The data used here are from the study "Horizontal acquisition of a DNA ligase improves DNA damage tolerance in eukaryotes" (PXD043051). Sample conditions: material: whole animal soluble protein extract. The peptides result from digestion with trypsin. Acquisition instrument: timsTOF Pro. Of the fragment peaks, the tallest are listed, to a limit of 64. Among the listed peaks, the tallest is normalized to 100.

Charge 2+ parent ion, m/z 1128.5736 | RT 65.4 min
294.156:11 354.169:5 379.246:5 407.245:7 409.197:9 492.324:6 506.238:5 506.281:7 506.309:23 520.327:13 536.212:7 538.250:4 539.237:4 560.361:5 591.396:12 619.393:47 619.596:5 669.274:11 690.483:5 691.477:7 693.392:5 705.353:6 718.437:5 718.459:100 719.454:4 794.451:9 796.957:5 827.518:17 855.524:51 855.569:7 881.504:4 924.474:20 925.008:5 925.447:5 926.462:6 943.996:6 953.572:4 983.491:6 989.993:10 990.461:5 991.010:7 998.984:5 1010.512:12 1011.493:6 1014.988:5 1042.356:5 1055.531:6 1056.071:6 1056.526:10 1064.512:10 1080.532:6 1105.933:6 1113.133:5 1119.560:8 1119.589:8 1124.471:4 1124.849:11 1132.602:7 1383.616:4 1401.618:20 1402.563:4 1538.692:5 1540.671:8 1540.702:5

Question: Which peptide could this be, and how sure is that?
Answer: VHGLVLVHPTGTTAGFMEMMK
Confidence in the match: 0.99

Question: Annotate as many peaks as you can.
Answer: y3 (409.197), y5 (669.274), y13 (1401.618), y14 (1538.692), y17++ (925.447), y19++ (1010.512), b3 (294.156), b4 (407.245), b5 (506.309), b6 (619.393), b7 (718.459), b8 (855.524), b16++ (794.451), b18++ (924.474), b19++ (989.993), b20++ (1055.531), y13-H2O (1383.616), a4 (379.246), a6 (591.396), precursor-H2O++ (1119.560)

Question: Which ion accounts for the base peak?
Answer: You are looking at b7 at m/z 718.459, which corresponds to the first 7 residues (VHGLVLV), charge 1+.